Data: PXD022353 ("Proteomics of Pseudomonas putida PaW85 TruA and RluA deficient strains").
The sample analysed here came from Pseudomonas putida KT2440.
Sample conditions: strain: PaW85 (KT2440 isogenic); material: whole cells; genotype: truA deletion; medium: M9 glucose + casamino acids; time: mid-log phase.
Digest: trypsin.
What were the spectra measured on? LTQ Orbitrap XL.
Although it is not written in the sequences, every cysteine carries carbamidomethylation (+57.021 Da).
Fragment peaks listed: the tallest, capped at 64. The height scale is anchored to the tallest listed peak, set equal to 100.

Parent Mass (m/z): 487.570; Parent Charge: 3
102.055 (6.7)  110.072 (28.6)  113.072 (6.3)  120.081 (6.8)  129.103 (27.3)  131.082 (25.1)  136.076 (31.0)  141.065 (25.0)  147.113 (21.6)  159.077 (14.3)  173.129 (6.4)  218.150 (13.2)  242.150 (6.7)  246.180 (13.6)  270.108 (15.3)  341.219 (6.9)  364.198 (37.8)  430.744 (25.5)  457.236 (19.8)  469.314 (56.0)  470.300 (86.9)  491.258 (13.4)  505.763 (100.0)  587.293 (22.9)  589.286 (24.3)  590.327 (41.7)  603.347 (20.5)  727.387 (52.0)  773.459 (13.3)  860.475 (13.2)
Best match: GTEYPWHVQSTR
Est. probability: 0.99
Explained intensity: 55%
Protein match: Lipopolysaccharide export system protein LptC (lptC, Q88P97)
Residues: 93-104
Taxon: Pseudomonas putida
Measured neutral mass: 1459.688 Da
Order not fixed by the main ion series: G1-T2, Q9-R12
What each peak is: 102.055 is imm E; 110.072 is imm H; 131.082 is a2; 136.076 is imm Y; 141.065 is b2-H2O; 159.077 is b2; 270.108 is b3-H2O; 364.198 is y6++; 457.236 is y7++; 491.258 is y4; 505.763 is y8++; 587.293 is y9++; 590.327 is y5; 727.387 is y6